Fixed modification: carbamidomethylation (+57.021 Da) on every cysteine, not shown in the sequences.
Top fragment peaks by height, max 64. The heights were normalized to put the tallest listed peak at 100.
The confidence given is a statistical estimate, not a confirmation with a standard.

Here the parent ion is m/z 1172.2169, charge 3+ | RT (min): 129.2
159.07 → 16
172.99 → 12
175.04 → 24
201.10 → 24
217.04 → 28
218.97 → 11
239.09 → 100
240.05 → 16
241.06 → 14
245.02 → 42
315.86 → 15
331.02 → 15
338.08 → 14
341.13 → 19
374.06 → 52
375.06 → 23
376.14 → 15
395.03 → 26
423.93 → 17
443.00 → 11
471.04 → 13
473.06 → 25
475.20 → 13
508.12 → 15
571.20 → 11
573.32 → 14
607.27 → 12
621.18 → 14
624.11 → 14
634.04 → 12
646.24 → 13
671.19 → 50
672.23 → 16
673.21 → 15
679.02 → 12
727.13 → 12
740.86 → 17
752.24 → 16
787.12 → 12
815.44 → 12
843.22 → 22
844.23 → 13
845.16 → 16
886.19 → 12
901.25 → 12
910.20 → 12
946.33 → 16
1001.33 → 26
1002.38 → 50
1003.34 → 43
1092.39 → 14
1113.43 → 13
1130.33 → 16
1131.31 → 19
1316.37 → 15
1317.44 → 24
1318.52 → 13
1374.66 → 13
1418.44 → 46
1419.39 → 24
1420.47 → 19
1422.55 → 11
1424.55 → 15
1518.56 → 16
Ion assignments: no assignments
Sequence: unidentified

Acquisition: The study's record names Vibrio cholerae O1 biovar El Tor str. N16961 and Vibrio phage ICP1_2006_E. Recorded for this sample: strain: ICP1_2006_Dha_E deltaCRISPR deltacas2-3; material: purified ICP1 virions; genotype: PLE-negative host; treatment: infection with ICP1_2006_Dha_E deltaCRISPR deltacas2-3 at MOI 2.5. Cleaved with trypsin. The mass spectrometer used was Orbitrap Fusion Lumos, with HCD as the fragmentation method. Fragments were measured at unit resolution, so match them within 0.5 m/z.